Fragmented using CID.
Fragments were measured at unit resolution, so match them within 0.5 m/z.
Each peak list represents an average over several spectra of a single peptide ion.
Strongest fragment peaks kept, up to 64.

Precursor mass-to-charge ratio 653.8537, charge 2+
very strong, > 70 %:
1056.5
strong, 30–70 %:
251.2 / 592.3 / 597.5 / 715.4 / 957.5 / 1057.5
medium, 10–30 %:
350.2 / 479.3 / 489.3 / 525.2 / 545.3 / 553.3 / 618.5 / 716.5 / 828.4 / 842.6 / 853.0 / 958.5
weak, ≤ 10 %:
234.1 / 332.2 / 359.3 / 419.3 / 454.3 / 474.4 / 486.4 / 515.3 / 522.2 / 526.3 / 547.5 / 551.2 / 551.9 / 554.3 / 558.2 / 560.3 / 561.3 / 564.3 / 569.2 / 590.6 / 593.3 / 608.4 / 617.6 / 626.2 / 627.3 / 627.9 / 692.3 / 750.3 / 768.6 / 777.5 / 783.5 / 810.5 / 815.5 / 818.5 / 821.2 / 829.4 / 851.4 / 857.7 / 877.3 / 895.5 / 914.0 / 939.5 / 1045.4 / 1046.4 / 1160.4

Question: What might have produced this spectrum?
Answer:
1) LHVELPENIDK (confident, 99%)

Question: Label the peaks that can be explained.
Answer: 251.2 b2, 332.2 b3-H2O, 350.2 b3, 479.3 b4, 489.3 y4, 592.3 b5, 593.3 b5 13C, 597.5 y10 2+, 618.5 y5, 715.4 y6, 716.5 y6 13C, 810.5 y7-H2O, 818.5 b7, 828.4 y7, 829.4 y7 13C, 939.5 y8-H2O, 957.5 y8, 958.5 y8 13C, 1056.5 y9, 1057.5 y9 13C

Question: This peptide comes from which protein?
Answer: Sensor protein PhoQ (phoQ, P23837), residues 70 to 80.

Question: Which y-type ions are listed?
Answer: y4, y5, y6, y7, y8, y9 and y10.

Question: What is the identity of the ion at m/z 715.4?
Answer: For m/z 715.4, the assignment is y6: the last 6 residues (PENIDK), charge 1+.